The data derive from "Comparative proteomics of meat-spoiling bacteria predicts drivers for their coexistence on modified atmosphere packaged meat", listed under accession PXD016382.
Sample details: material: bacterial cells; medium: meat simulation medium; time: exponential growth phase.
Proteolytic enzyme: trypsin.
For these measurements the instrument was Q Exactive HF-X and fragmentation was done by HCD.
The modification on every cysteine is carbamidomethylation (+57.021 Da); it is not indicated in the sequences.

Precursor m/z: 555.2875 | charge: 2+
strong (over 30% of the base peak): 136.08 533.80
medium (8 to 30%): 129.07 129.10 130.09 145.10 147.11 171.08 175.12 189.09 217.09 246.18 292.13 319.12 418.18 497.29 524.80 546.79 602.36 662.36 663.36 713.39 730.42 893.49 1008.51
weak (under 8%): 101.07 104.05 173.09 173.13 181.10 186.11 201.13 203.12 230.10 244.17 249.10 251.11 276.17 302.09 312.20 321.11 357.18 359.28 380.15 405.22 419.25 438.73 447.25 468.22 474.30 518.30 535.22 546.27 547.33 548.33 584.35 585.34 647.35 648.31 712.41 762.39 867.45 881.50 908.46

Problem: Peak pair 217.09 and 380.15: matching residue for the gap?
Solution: gap=163.06; residue=tyrosine (Y); residue mass=163.06

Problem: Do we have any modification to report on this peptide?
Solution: No reportable modification.

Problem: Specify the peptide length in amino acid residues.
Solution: It has 9 residues.

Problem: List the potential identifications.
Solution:
#1 TDYQQDIVK 99%

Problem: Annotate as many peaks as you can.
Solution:
Q immonium 101.07
y1-H2O+ 129.10
y1-NH3+ 130.09
Y immonium 136.08
y1+ 147.11
a2+ 189.09
b2+ 217.09
y2+ 246.18
int(QDI) 357.18
b3+ 380.15
y7-NH3++ 438.73
y7++ 447.25
y4+ 474.30
int(DYQQ) 535.22
y5-H2O+ 584.35
y5-NH3+ 585.34
y5+ 602.36
y6-H2O+ 712.41
y6-NH3+ 713.39
y6+ 730.42
y7+ 893.49
y8+ 1008.51

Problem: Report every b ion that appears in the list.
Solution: b2 and b3.

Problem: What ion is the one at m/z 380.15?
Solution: Ion b3+ is the peak at m/z 380.15: the first 3 residues (TDY), charge 1+.

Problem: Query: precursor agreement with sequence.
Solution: Referenced to the computed m/z of 555.2773, the error is +18.4 ppm.

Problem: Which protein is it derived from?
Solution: Adenine deaminase (adeC, A0A2X0QK77, Brochothrix thermosphacta), residues 421 to 429; it is shared, with other genes numbering 1.